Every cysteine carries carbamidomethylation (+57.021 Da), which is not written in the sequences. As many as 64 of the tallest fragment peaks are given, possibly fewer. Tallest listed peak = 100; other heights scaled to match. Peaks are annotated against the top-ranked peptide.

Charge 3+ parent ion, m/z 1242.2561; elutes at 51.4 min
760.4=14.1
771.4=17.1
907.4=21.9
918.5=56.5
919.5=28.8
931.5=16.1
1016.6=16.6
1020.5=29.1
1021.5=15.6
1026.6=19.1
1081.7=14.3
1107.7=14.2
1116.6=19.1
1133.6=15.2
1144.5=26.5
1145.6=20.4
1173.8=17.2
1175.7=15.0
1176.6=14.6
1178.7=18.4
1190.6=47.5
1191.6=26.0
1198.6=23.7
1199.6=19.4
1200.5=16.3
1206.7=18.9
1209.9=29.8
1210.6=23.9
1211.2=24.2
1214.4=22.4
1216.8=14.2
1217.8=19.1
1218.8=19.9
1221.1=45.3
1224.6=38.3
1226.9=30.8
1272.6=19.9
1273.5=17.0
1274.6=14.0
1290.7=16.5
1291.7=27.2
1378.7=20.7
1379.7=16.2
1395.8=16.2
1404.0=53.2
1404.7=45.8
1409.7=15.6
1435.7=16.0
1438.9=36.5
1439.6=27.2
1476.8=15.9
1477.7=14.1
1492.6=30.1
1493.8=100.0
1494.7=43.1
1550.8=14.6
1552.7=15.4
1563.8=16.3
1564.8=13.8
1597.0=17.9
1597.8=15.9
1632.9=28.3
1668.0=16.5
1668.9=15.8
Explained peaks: 760.4 -> y7; 907.4 -> y8 +M[Oxidation]; 1020.5 -> y9 +L; 1133.6 -> y10 +L; 1190.6 -> y11 +G; 1291.7 -> y12 +T; 1378.7 -> y13 +S; 1435.7 -> y14 +G; 1492.6 -> y15 +G; 1563.8 -> y16 +A; 1226.9 -> y24^2; 1290.7 -> y26^2 +GA; 1404.0 -> y28^2 +PE; 771.4 -> b7; 918.5 -> b8 +F; 1144.5 -> b10 +PE; 1272.6 -> b12 +GA; 1016.6 -> b19^2; 1173.8 -> b23^2; 1597.0 -> b31^2; 1668.0 -> b33^2 +AA; 1107.7 -> b21-H2O^2; 1409.7 -> b14-NH3 or b28^2; 919.5 -> b8 isotope; 1021.5 -> y9 isotope; 1145.6 -> b10 isotope; 1191.6 -> y11 isotope; 1273.5 -> b12 isotope; 1379.7 -> y13 isotope; 1564.8 -> y16 isotope
Matches:
- KPAVDEMFPEGAGPYVDLDEAGGSTGLLM[Oxidation]DLAANEK with an M+1 precursor 45%
- something unlisted 55%
Neutral mass: 3723.746 Da (M+1 peak)

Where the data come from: Recorded for this sample: run type: standard; material: synthetic tryptic peptide pool. MS2 spectra: CID, acquired on Orbitrap Fusion ETD. The fragment scans are low resolution (about ±0.5 m/z). The peptides are synthetic standards.